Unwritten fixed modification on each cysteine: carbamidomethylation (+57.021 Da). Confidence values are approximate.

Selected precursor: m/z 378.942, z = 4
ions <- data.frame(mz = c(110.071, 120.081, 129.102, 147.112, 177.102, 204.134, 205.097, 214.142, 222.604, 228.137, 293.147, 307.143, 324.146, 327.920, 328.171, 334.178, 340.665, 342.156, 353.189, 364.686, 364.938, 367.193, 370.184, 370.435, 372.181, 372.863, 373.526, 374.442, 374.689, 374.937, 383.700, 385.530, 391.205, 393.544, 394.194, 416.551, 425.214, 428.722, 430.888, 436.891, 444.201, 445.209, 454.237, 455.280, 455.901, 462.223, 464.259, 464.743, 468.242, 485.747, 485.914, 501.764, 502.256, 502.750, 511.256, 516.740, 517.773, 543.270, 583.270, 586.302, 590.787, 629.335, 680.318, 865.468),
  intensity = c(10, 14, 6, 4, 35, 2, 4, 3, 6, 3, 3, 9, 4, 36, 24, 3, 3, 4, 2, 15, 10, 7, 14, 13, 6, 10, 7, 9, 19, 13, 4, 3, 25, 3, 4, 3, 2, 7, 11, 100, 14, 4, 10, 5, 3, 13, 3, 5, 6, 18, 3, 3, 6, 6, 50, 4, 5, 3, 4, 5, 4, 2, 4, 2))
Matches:
1. GFHSRSALNVHCK (almost certain)
Modifications: only the fixed ones
Calculated mass: 1511.7416 Da
Explained intensity: 63%
Backbone bonds with an ion: 10 of 12
Residues whose order the peaks leave open: S4-R5, S6-A7
Ions assigned: y1 147.112, y2 307.143, y3 444.201, y3²⁺ 222.604, y4 543.270, y10²⁺ 586.302, y10³⁺ 391.205, y11³⁺ 436.891, y11⁴⁺ 327.920, y12³⁺ 485.914, y12⁴⁺ 364.686, b2 205.097, b3 342.156, b5²⁺ 293.147, b7²⁺ 372.181, b8²⁺ 428.722, b9²⁺ 485.747, y1-H2O 129.102, b3-H2O 324.146, a2 177.102, p-H2O⁴⁺ 374.442, p-NH3⁴⁺ 374.689, int LNVH 464.259, immonium H 110.071, immonium F 120.081, y11⁴⁺ iso1 328.171, y12⁴⁺ iso1 364.938, p-NH3⁴⁺ iso1 374.937

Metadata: Fragment ions were generated by HCD. Sample: chemically synthesised peptides.